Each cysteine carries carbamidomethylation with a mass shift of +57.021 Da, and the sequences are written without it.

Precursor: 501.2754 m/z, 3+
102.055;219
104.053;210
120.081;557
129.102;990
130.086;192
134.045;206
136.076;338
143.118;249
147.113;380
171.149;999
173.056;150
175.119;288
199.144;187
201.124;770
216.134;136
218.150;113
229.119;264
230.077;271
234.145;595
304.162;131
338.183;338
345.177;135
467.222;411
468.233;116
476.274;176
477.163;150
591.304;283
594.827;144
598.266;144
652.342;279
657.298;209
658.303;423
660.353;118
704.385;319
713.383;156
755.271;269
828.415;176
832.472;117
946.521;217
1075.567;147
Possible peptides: {"VVDLENKIDIESK": "99%"}
Mods: none
Chemical formula: C65H112N16O24
Calculated monoisotopic mass: 1500.8035 Da
Explained intensity: 48%
Bond coverage: 10 of 12
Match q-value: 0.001
Protein's organism: Clostridioides difficile
Specificity: one end was not made by the enzyme
Fragment ions:
102.055;219 <imm E>
104.053;210 <n/a>
120.081;557 <n/a>
129.102;990 <y1-H2O>
130.086;192 <y1-NH3>
134.045;206 <n/a>
136.076;338 <n/a>
143.118;249 <n/a>
147.113;380 <y1>
171.149;999 <a2>
173.056;150 <n/a>
175.119;288 <n/a>
199.144;187 <b2>
201.124;770 <n/a>
216.134;136 <y2-H2O>
218.150;113 <n/a>
229.119;264 <n/a>
230.077;271 <n/a>
234.145;595 <y2>
304.162;131 <n/a>
338.183;338 <n/a>
345.177;135 <y3-H2O>
467.222;411 <n/a>
468.233;116 <n/a>
476.274;176 <y4>
477.163;150 <n/a>
591.304;283 <y5>
594.827;144 <y10++>
598.266;144 <n/a>
652.342;279 <y11++>
657.298;209 <n/a>
658.303;423 <n/a>
660.353;118 <n/a>
704.385;319 <y6>
713.383;156 <n/a>
755.271;269 <n/a>
828.415;176 <n/a>
832.472;117 <y7>
946.521;217 <y8>
1075.567;147 <y9>

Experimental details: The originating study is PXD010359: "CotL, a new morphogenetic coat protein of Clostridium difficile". The sample was sourced from Clostridioides difficile 630. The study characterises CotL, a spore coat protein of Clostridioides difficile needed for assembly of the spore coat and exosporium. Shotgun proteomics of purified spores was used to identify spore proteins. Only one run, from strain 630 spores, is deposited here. The sample: strain: 630; material: spores; extract: total spore proteins, urea 8 M. Protease for the digest: trypsin. Fragmentation: HCD; instrument: Q Exactive HF.